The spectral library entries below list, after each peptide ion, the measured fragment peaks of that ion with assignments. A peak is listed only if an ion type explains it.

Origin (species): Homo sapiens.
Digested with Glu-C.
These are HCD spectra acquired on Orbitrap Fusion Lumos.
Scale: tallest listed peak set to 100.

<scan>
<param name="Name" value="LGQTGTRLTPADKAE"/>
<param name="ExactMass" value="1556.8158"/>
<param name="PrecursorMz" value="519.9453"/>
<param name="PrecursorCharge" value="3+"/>
<productMz>101.071 102.055 130.050 143.118 148.060 171.113 219.098 284.125 299.172 315.659 347.193 412.219 457.241 462.221 483.257 533.260 579.810 685.853 694.364 713.869 714.368 722.874 928.523 983.526</productMz>
<rel>24 12 25 15 65 30 14 17 17 37 23 32 32 16 19 14 30 14 21 21 24 100 11 11</rel>
<assignment>"Q immonium" "E immonium" "y1-H2O" "a2" "y1" "b2" "y2" "internal-PAD" "b3" "y6 2+" "y3" "internal-PADK" "b5" "y4" "internal-PADKA" "y5" "y11 2+" "y13-NH3 2+" "y13 2+" "y14-H2O 2+" "y14-NH3 2+" "y14 2+" "b9" "y9-NH3"</assignment>
</scan>
Confidence: 0.99